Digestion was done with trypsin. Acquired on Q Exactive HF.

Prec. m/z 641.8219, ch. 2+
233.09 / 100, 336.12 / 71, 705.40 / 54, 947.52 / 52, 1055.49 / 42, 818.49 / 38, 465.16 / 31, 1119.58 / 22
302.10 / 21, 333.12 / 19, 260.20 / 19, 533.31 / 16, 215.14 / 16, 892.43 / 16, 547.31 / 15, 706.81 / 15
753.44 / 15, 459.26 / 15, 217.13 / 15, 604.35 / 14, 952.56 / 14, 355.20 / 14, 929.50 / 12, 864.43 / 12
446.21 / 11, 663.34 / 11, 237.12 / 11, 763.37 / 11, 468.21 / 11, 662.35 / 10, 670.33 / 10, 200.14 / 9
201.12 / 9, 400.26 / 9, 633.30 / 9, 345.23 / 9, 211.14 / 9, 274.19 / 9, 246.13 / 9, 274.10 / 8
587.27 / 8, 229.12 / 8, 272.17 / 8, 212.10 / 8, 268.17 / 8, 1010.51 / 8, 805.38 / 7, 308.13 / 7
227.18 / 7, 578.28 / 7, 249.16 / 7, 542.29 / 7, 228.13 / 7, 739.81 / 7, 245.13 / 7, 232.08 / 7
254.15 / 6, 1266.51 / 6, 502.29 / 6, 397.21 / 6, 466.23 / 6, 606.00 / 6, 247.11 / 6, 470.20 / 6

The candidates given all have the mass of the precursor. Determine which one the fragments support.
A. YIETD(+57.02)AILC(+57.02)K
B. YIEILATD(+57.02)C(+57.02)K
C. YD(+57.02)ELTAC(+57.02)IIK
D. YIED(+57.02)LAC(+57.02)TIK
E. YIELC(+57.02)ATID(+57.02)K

Choose C, YD(+57.02)ELTAC(+57.02)IIK.

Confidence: 0.85
Alternatives: (+57.02)-YDELTAC(+57.02)IIK - 0.05
Ions assigned under the best match: y2 (260.20); y4 (533.31); y5 (604.35); y6 (705.40); y7 (818.49); y8 (947.52); y9 (1119.58); b2 (336.12); b3 (465.16); a2 (308.13); parent-NH3++ (633.30); internal TAC(+57.02) (333.12); internal LTAC(+57.02) (446.21)